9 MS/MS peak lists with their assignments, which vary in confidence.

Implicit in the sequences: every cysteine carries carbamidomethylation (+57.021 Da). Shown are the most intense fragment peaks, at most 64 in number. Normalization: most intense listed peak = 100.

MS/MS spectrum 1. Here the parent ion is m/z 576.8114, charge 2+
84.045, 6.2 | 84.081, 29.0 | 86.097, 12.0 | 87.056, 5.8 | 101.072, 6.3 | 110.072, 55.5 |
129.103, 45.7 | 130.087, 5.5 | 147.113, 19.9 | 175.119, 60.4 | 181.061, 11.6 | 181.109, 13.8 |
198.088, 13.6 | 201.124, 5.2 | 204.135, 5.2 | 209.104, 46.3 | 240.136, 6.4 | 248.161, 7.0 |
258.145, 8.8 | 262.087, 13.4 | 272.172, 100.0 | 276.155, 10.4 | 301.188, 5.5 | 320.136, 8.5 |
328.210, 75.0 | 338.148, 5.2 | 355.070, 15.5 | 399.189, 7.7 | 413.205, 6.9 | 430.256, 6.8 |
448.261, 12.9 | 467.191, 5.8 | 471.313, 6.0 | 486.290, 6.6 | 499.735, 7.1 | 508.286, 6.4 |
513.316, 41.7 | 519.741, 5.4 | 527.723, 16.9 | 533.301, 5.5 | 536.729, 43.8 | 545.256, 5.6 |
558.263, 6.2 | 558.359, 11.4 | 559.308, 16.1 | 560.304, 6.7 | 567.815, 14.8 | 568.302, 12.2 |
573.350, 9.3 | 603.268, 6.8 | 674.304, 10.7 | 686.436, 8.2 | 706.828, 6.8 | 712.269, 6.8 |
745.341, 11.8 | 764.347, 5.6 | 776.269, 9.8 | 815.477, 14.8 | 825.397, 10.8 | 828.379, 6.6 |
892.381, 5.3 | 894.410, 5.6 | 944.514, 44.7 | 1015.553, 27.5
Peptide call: HAEELAAQKR
Conf.: very strong
Modifications: none | Precursor mass error: +3.1 ppm | Source protein: Cyclin-T1 (CCNT1, O60563) | Order taken from the database: A6-K9
Explained peaks: immonium E-H2O = 84.045 | immonium K-NH3 = 84.081 | immonium L/I = 86.097 | immonium Q = 101.072 | immonium H = 110.072 | y1 = 175.119 | a2 = 181.109 | b2 = 209.104 | b3-H2O = 320.136 | b3 = 338.148 | b4 = 467.191 | y9^2 = 508.286 | precursor-H2O^2 = 567.815 | precursor-NH3^2 = 568.302 | y5 = 573.350 | y6 = 686.436 | y7 = 815.477 | y8 = 944.514 | y9 = 1015.553

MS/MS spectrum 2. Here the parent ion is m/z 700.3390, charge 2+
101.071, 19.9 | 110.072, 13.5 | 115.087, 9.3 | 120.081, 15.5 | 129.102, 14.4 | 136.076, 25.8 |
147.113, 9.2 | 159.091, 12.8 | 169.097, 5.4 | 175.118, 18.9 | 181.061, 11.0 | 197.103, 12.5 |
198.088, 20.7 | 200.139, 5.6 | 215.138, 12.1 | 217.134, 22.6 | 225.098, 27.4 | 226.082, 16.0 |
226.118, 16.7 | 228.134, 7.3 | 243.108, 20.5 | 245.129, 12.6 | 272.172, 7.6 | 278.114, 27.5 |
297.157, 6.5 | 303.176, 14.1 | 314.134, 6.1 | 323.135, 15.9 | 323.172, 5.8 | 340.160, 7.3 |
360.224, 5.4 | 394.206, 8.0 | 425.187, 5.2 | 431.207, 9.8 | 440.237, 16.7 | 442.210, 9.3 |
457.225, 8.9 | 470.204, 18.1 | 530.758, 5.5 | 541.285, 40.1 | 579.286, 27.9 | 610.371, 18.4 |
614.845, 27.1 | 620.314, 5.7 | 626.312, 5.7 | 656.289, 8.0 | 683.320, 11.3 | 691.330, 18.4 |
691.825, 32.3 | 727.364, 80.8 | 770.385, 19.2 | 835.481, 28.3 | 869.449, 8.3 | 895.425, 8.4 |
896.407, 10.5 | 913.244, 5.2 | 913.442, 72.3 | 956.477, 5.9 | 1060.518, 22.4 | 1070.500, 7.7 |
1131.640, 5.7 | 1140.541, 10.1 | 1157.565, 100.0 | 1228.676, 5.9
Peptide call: QNPFWWTHQR
Conf.: very strong
Modifications: none | Precursor mass error: +3.8 ppm | Source protein: Pre-mRNA-processing-splicing factor 8 (PRPF8, Q6P2Q9) | Order taken from the database: Q1-N2
Explained peaks: a1 = 101.071 | immonium H = 110.072 | immonium F = 120.081 | immonium W = 159.091 | y1 = 175.118 | int(PF-CO) = 217.134 | b2-H2O = 225.098 | b2-NH3 = 226.082 | b2 = 243.108 | int(PF) = 245.129 | y2 = 303.176 | b3-NH3 = 323.135 | b3 = 340.160 | int(PFW) = 431.207 | y3 = 440.237 | y6^2 = 457.225 | b4-NH3 = 470.204 | y7^2 = 530.758 | y4 = 541.285 | y8^2 = 579.286 | b5-NH3 = 656.289 | precursor-H2O^2 = 691.330 | precursor-NH3^2 = 691.825 | y5 = 727.364 | y6-H2O = 895.425 | y6-NH3 = 896.407 | y6 = 913.442 | y7 = 1060.518 | y8-NH3 = 1140.541 | y8 = 1157.565

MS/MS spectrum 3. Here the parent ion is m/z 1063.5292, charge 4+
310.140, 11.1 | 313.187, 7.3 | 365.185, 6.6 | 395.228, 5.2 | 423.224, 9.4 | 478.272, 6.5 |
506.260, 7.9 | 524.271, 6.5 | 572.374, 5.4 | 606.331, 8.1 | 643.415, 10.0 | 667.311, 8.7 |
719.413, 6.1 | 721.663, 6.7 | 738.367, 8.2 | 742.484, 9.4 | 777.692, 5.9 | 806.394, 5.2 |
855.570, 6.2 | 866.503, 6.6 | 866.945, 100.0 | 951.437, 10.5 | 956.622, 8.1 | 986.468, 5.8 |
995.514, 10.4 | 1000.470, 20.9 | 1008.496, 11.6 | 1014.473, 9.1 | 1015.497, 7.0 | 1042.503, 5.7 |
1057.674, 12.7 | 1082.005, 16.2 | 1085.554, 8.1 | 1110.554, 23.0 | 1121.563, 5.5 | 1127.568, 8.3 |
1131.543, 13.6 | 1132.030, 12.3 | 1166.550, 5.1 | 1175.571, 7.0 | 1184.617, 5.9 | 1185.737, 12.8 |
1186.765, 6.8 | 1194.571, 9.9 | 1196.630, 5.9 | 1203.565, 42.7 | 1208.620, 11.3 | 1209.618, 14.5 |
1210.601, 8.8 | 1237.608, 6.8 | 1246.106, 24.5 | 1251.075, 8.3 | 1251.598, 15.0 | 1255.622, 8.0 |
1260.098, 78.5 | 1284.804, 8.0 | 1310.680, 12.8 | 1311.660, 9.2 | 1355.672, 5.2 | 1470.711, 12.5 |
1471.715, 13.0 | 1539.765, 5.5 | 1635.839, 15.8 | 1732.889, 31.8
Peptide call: KAESGWFHVEEDRNTNVYVSGLPPDITVDEFIQLMSK
Conf.: strong
Modifications: none | Precursor mass error: +5.8 ppm | Source protein: 17S U2 SnRNP complex component HTATSF1 (HTATSF1, O43719) | Order taken from the database: K1-F7, H8-V9, E10-V17, S20-G21, P24-I26, E30-F31, M35-K37
Explained peaks: int(PPD) = 310.140 | y3 = 365.185 | int(LPPD) = 423.224 | y4 = 478.272 | int(PPDIT) = 524.271 | y5 = 606.331 | b17^3 = 667.311 | y6 = 719.413 | b18^3 = 721.663 | b7 = 806.394 | y15^2 = 866.945 | y8 = 995.514 | b17^2 = 1000.470 | b9 = 1042.503 | b18^2 = 1082.005 | y9 = 1110.554 | b19^2 = 1131.543 | b20-NH3^2 = 1166.550 | b21-H2O^2 = 1194.571 | b21^2 = 1203.565 | y10 = 1209.618 | b22-H2O^2 = 1251.075 | b22-NH3^2 = 1251.598 | b22^2 = 1260.098 | y11 = 1310.680 | y14 = 1635.839 | y15 = 1732.889

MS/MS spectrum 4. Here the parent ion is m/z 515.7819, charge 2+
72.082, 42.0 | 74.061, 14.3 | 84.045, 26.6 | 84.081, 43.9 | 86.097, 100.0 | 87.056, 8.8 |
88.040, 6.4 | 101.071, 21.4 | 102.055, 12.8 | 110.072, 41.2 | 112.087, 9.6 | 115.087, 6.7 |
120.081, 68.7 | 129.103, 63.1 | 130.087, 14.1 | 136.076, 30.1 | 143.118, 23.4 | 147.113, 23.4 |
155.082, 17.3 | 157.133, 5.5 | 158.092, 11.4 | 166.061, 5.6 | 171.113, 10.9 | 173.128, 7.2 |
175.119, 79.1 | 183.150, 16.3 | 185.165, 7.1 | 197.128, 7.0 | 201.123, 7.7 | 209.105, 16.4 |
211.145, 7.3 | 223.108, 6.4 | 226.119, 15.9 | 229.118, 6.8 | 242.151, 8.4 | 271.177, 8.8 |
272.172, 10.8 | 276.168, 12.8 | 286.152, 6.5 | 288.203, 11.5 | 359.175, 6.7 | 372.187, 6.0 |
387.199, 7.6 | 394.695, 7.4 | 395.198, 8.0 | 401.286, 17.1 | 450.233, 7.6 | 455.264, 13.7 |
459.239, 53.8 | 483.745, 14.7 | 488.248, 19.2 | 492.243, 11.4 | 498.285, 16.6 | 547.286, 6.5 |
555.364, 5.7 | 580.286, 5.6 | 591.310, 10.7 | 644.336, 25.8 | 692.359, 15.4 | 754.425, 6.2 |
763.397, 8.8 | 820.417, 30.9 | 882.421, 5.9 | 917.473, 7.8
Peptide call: LPGATVSETR
Conf.: very strong
Modifications: none | Precursor mass error: +3.7 ppm | Source protein: Tectonin beta-propeller repeat-containing protein 2 (TECPR2, O15040) | Order taken from the database: S7-E8
Explained peaks: immonium V = 72.082 | immonium T = 74.061 | immonium E-H2O = 84.045 | immonium L/I = 86.097 | immonium E = 102.055 | immonium R-NH3 = 112.087 | y1-NH3 = 158.092 | y1 = 175.119 | a2 = 183.150 | b2 = 211.145 | int(PGA) = 226.119 | y2 = 276.168 | y3-H2O = 387.199 | y9-H2O^2 = 450.233 | y9^2 = 459.239 | y4 = 492.243 | y5 = 591.310 | y6 = 692.359 | y7 = 763.397 | y8 = 820.417 | y9 = 917.473

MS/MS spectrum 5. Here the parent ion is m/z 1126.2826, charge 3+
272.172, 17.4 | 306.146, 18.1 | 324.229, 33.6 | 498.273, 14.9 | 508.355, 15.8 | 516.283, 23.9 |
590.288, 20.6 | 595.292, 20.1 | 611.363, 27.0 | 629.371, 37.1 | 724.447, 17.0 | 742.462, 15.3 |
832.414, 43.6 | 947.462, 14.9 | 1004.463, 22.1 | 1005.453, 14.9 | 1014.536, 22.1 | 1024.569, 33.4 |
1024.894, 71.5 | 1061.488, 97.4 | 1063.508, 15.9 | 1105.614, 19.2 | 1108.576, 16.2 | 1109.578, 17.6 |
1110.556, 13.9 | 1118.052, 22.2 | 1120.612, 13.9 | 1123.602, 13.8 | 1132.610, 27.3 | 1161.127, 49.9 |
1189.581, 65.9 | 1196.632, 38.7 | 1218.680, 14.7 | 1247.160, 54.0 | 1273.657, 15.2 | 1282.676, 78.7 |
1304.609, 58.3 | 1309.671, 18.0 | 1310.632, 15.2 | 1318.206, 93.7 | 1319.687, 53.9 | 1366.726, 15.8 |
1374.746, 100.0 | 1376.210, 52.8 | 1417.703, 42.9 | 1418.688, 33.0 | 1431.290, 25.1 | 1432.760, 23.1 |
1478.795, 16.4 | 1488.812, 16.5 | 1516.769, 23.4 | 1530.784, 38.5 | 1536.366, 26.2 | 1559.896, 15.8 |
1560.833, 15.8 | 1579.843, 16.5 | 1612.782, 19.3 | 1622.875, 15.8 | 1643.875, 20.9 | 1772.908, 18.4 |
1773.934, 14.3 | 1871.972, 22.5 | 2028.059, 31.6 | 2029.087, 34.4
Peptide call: GFTPLILAATAGHVGVVEILLDKGGDIEAQSER
Conf.: very strong
Modifications: none | Precursor mass error: +6.6 ppm | Source protein: Ankyrin repeat and KH domain-containing protein 1 (ANKHD1, Q8IWZ3) | Order taken from the database: G1-T3, P4-L5, H13-V14, G15-V16, I27-E28, A29-R33
Explained peaks: b3 = 306.146 | int(PLI) = 324.229 | b5-H2O = 498.273 | int(PLILA) = 508.355 | b5 = 516.283 | y5 = 590.288 | y11^2 = 595.292 | b6-H2O = 611.363 | b6 = 629.371 | b7-H2O = 724.447 | b7 = 742.462 | y7 = 832.414 | y8 = 947.462 | y9 = 1004.463 | y19^2 = 1014.536 | y30^3 = 1024.569 | y10 = 1061.488 | precursor-NH3^3 = 1120.612 | y21-H2O^2 = 1123.602 | y21^2 = 1132.610 | y22^2 = 1161.127 | y11 = 1189.581 | y23^2 = 1196.632 | y24^2 = 1247.160 | y25-H2O^2 = 1273.657 | y25^2 = 1282.676 | y12 = 1304.609 | y26-NH3^2 = 1309.671 | y26^2 = 1318.206 | y27^2 = 1374.746 | y13 = 1417.703 | y28^2 = 1431.290 | y29-H2O^2 = 1478.795 | y14 = 1530.784 | y30^2 = 1536.366 | y15 = 1643.875 | y16 = 1772.908 | y17 = 1871.972 | y19 = 2028.059

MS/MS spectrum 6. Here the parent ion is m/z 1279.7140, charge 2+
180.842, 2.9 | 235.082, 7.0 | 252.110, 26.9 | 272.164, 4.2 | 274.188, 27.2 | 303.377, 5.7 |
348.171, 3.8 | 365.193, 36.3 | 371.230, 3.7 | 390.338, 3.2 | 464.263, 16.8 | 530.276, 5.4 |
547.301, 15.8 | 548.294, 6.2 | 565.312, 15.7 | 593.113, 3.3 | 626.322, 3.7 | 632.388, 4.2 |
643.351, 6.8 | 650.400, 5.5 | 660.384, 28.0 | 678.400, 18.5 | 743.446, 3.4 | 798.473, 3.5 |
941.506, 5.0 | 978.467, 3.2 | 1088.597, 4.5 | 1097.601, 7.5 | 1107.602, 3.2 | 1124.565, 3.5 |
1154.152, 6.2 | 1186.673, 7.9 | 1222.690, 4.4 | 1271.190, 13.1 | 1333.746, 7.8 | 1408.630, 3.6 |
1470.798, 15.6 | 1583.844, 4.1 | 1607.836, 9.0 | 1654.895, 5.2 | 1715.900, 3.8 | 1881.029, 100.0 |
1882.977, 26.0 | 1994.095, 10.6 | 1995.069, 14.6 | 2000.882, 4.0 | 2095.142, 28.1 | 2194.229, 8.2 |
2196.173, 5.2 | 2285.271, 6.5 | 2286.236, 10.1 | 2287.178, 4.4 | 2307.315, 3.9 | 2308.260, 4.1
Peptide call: NHLVTLPEAIHFLTEIEVLDVR
Conf.: very strong
Modifications: none | Precursor mass error: +9.0 ppm | Source protein: Protein flightless-1 homolog (FLII, Q13045) | Order taken from the database: P7-E8, A9-I10, L13-E15, I16-D20, V21-R22
Explained peaks: b2-NH3 = 235.082 | b2 = 252.110 | y2 = 274.188 | b3-NH3 = 348.171 | b3 = 365.193 | b4 = 464.263 | b5-H2O = 547.301 | b5-NH3 = 548.294 | b5 = 565.312 | a6 = 650.400 | b6-H2O = 660.384 | b6 = 678.400 | b10 = 1088.597 | y19^2 = 1097.601 | y20^2 = 1154.152 | y10 = 1186.673 | y21^2 = 1222.690 | precursor-NH3^2 = 1271.190 | y11 = 1333.746 | y12 = 1470.798 | y14 = 1654.895 | b15 = 1715.900 | y16 = 1881.029 | y17 = 1994.095 | y18 = 2095.142 | y19 = 2194.229 | y20 = 2307.315

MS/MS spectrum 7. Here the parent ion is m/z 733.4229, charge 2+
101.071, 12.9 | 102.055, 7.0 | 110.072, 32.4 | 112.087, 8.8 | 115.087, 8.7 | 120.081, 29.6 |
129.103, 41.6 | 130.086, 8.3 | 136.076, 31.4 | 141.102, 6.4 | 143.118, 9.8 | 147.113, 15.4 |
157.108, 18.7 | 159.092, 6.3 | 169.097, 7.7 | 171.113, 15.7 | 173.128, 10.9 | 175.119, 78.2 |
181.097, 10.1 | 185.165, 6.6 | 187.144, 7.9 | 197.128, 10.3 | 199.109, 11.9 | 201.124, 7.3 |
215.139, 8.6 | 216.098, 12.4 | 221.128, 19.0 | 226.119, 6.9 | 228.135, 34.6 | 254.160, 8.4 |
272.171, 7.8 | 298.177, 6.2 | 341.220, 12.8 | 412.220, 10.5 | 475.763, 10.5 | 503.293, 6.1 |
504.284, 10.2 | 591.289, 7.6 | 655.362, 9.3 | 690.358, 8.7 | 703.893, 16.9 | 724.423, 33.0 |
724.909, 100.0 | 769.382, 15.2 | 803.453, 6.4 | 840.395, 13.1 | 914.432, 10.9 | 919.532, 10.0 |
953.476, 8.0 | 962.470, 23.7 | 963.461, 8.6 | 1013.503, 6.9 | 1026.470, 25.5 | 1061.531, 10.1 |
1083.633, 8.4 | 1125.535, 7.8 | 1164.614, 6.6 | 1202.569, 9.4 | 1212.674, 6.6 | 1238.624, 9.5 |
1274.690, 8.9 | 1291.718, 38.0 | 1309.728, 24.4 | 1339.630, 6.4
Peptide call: RPEIGHIFLLDR
Conf.: very strong
Modifications: none | Precursor mass error: +7.6 ppm | Source protein: Vacuolar protein sorting-associated protein 33B (VPS33B, Q9H267) | Order taken from the database: I4-I7, L9-D11
Explained peaks: immonium E = 102.055 | immonium H = 110.072 | immonium R-NH3 = 112.087 | immonium F = 120.081 | int(IG-CO) = 143.118 | y1-H2O = 157.108 | int(IG) = 171.113 | y1 = 175.119 | b2 = 254.160 | b8^2 = 475.763 | y11^2 = 655.362 | precursor-NH3^2 = 724.909 | b7 = 803.453 | y9 = 1083.633 | y10 = 1212.674 | b11-NH3 = 1274.690 | b11 = 1291.718 | y11 = 1309.728

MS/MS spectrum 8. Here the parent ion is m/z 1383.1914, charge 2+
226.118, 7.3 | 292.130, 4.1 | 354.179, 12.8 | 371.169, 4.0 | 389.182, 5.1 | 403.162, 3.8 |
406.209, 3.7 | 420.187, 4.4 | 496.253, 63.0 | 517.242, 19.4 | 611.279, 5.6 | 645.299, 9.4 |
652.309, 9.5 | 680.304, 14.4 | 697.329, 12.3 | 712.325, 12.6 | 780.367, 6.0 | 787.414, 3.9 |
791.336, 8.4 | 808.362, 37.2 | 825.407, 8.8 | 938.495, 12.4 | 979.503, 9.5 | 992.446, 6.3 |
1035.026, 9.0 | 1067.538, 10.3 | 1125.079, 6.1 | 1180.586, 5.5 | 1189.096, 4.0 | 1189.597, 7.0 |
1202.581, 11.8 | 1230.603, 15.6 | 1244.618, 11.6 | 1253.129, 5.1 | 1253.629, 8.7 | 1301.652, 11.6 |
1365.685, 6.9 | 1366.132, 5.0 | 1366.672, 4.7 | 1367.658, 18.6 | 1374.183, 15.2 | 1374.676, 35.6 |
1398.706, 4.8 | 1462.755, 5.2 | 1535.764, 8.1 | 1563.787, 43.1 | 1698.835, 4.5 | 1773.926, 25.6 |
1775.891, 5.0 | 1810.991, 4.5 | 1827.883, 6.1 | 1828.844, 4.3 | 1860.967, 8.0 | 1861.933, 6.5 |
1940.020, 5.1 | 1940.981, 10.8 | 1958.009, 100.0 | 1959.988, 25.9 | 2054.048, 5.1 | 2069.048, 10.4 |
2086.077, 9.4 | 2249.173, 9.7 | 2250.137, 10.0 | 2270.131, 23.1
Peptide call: YPQQYQPSPLPVHYELLTDGYTR
Conf.: very strong
Modifications: none | Precursor mass error: +6.7 ppm | Source protein: Putative RNA-binding protein 15B (RBM15B, Q8NDT2) | Order taken from the database: P9-L10, P11-V12, G20-R23
Explained peaks: int(PQ) = 226.118 | int(QY) = 292.130 | int(PQQ) = 354.179 | b3-H2O = 371.169 | b3 = 389.182 | int(QQY) = 420.187 | y4 = 496.253 | b4 = 517.242 | y5 = 611.279 | int(PQQYQ) = 645.299 | a5 = 652.309 | b5 = 680.304 | y6 = 712.325 | a6 = 780.367 | b6-NH3 = 791.336 | b6 = 808.362 | y7 = 825.407 | y8 = 938.495 | y17^2 = 979.503 | b8 = 992.446 | y18-NH3^2 = 1035.026 | y9 = 1067.538 | y19^2 = 1125.079 | y20-NH3^2 = 1180.586 | y20^2 = 1189.096 | y20^2+i = 1189.597 | b10 = 1202.581 | y10 = 1230.603 | y21-NH3^2 = 1244.618 | y21^2 = 1253.129 | y21^2+i = 1253.629 | y22^2 = 1301.652 | y11 = 1367.658 | precursor-H2O^2 = 1374.183 | precursor-NH3^2 = 1374.676 | b12 = 1398.706 | b13 = 1535.764 | y13 = 1563.787 | b14 = 1698.835 | y15 = 1773.926 | b15 = 1827.883 | y16 = 1860.967 | y17-H2O = 1940.020 | b16 = 1940.981 | y17 = 1958.009 | b17 = 2054.048 | y18-NH3 = 2069.048 | y18 = 2086.077 | b19 = 2270.131

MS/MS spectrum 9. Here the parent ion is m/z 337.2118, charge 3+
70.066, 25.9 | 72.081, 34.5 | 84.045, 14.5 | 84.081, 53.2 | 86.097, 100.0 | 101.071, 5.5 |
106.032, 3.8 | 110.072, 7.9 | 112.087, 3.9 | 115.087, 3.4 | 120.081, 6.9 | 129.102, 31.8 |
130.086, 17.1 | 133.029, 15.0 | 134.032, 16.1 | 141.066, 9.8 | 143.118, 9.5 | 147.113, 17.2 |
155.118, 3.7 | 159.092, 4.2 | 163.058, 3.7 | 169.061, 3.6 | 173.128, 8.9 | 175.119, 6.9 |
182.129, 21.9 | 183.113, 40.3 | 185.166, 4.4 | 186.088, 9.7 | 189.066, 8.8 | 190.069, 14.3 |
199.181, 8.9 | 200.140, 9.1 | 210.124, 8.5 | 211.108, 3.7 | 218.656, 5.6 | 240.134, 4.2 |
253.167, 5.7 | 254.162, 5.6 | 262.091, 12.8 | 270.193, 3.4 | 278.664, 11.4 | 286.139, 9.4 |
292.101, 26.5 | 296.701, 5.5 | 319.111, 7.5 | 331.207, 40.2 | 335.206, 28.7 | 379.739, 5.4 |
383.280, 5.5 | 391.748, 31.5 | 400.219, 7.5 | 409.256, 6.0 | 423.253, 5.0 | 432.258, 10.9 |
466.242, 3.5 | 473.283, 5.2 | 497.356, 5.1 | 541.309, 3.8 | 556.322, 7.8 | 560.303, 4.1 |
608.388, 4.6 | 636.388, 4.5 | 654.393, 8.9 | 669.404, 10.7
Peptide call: GAVLINGLPR
Conf.: moderate
Explained peaks: immonium P = 70.066 | immonium V = 72.081 | immonium L/I = 86.097 | a2 = 101.071 | immonium R-NH3 = 112.087 | y1 = 175.119 | a3 = 200.140 | b3-H2O = 210.124 | y2-H2O = 254.162 | y5^2 = 278.664 | precursor-H2O^3 = 331.207 | y6^2 = 335.206 | y7^2 = 391.748 | y5 = 556.322 | y6 = 669.404

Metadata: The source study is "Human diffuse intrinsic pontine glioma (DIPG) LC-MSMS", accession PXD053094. Sample: Homo sapiens. Whole-cell lysates of DIPG cells immunoprecipitated with anti-Flag affinity gel, eluates run on SDS-PAGE, Coomassie-stained bands excised, in-gel digested and analysed by LC-MS/MS on a Q Exactive HF; database search against human UniProt at 1% FDR. Sample conditions: material: anti-Flag immunoprecipitate from whole-cell lysate; extract: Flag affinity pull-down, SDS-PAGE gel bands. Proteolytic enzyme: trypsin. Spectra were recorded on Q Exactive HF using HCD fragmentation.